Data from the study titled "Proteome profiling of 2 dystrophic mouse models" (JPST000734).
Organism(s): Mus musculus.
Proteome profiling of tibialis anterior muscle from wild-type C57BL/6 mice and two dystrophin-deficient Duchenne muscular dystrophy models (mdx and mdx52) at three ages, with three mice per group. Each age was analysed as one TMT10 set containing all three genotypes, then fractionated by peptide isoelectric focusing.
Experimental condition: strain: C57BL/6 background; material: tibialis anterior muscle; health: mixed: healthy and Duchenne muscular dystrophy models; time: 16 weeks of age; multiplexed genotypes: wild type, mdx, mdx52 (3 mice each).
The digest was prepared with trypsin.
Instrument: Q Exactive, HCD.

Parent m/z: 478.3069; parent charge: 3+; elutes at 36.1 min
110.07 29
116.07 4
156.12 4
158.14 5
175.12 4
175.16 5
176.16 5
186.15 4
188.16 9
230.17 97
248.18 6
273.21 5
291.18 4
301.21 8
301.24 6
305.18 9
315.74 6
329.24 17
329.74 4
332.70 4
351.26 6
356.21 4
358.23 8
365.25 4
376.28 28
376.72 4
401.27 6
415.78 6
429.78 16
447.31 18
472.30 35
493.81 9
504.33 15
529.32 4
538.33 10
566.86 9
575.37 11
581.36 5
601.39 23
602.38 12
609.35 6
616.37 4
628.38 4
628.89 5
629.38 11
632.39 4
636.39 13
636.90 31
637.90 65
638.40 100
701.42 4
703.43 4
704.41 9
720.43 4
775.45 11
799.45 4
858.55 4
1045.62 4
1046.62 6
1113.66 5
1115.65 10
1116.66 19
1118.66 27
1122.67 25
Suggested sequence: [TMT6plex]-AK[TMT6plex]AEQAK[TMT6plex]
Conf.: 99%
Modified residues: a TMT 6/10/11-plex tag on the N-terminus, a TMT 6/10/11-plex tag on K2 and a TMT 6/10/11-plex tag on K7
Molecular formula: C55[13C]12H116N13[15N]3O17
Calculated mass: 1431.9018 Da
Mass error: -2.0 ppm
Explained intensity: 28%
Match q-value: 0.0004
Source protein: Triadin (Trdn, E9Q9K5)
Taxon: Mus musculus
Precursor neutral mass: 1431.899 Da
Assigned peaks:
m/z 230.17: tag ion
m/z 376.28: y1
m/z 447.31: y2
m/z 429.78: b4^2+
m/z 575.37: y3
m/z 775.45: y5
m/z 493.81: b5^2+
m/z 704.41: y4
m/z 566.86: y6^2+
m/z 301.21: b1
m/z 273.21: a1
m/z 858.55: b4
m/z 329.74: b2^2+
m/z 365.25: b3^2+
m/z 529.32: b6^2+